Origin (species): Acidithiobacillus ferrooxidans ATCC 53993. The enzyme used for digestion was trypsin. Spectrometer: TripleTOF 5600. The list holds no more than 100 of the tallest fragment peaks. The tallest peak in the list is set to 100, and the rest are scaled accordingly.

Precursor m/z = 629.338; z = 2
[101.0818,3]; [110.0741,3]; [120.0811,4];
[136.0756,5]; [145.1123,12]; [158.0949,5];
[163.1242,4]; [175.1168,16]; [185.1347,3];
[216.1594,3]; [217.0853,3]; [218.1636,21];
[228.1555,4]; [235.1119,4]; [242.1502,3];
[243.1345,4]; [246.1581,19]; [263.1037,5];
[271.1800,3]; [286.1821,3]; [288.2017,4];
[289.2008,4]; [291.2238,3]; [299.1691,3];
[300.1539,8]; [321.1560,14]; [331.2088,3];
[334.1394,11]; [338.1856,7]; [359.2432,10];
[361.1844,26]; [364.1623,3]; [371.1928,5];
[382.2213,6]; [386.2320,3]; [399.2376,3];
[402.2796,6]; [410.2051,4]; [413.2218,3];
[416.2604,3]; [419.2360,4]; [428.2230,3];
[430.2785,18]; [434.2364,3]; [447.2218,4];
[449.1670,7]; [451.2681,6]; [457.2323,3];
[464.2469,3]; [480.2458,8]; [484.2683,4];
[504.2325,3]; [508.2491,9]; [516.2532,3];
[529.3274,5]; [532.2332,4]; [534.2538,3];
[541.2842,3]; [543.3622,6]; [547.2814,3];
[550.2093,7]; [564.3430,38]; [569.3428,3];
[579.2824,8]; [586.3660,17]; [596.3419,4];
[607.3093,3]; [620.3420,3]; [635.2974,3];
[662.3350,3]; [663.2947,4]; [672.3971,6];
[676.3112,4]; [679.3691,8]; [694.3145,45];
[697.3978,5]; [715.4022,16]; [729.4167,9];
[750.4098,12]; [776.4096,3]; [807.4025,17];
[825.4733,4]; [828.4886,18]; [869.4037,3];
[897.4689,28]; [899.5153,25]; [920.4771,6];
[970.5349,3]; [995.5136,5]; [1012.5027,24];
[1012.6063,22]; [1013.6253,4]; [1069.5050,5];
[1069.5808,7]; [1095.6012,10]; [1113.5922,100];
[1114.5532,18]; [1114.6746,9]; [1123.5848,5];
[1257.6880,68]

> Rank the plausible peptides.
(itraq4)-TDFADLIYR - very likely

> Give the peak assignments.
120.0811 Imm-F, 136.0756 Imm-Y, 158.0949 y1-17, 175.1168 y1, 218.1636 a1, 246.1581 b1, 300.1539 int. ADL, 321.1560 y2-17, 334.1394 int. DFA, 338.1856 y2, 361.1844 b2, 434.2364 y3-17, 447.2218 int. FADL, 449.1670 int. DFAD, 451.2681 y3, 480.2458 a3, 508.2491 b3, 564.3430 y4, 579.2824 b4, 662.3350 y5-17, 676.3112 b5-18, 679.3691 y5, 694.3145 b5, 750.4098 y6, 807.4025 b6, 897.4689 y7, 920.4771 b7, 1012.5027 y8